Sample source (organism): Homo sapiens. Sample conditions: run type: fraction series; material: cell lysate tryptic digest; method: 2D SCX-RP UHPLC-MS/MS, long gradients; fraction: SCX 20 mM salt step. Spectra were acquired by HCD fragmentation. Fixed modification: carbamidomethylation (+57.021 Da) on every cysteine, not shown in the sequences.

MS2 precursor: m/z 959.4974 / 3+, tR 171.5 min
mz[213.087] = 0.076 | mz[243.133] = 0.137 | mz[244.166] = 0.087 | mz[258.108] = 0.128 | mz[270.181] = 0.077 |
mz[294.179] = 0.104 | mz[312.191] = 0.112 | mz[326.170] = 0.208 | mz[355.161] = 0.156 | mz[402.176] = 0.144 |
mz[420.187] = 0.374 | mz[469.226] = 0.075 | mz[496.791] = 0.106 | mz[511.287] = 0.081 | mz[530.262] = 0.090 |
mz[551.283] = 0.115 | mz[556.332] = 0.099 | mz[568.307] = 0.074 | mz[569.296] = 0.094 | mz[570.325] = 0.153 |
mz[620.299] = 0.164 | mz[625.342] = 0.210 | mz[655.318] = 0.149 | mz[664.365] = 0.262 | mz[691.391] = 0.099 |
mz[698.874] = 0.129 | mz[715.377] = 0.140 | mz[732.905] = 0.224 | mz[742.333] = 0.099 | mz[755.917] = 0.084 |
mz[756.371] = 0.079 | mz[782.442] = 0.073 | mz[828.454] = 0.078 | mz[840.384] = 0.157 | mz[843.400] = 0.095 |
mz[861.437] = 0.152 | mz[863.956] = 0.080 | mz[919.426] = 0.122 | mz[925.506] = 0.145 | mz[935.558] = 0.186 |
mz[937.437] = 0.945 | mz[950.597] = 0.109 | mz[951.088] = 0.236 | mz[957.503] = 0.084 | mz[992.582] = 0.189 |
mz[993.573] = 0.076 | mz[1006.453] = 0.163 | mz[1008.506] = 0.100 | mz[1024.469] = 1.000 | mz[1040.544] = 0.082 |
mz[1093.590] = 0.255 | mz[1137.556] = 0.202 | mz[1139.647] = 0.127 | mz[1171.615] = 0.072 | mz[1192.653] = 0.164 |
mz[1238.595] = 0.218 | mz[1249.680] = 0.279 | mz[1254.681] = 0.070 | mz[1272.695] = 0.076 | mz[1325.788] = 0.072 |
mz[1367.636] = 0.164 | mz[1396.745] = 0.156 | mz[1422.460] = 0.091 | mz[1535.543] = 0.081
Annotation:
y3+	420.187
y5+	620.299
y7+	840.384
y8+	937.437
y8++	469.226
y9+	1024.469
y10+	1137.556
y11+	1238.595
y12+	1367.636
b2+	258.108
b3+	355.161
b5+	569.296
b8+	925.506
b10+	1093.590
b11+	1192.653
b12+	1249.680
b12++	625.342
b13+	1396.745
b13++	698.874
y3-H2O+	402.176
y8-H2O+	919.426
y9-H2O+	1006.453
b5-H2O+	551.283
b6-H2O+	664.365
DP internal	213.087
LE internal	243.133
PLT-H2O internal	294.179
PLT internal	312.191
PGYSIH internal	655.318
What it could be:
1) [+43.0058]-DVPLTIKDPAVGFLETISPGYSIHTY: 99%
PTMs: carbamylation on the N-terminus; Molecular formula: C133H202N30O41; Theoretical neutral mass: 2875.4644 Da; Intensity explained: 63%; Backbone bonds with an ion: 16 of 25; From protein: Lysosomal acid glucosylceramidase (GBA1, P04062); Protein positions: 506-531; Taxon: Homo sapiens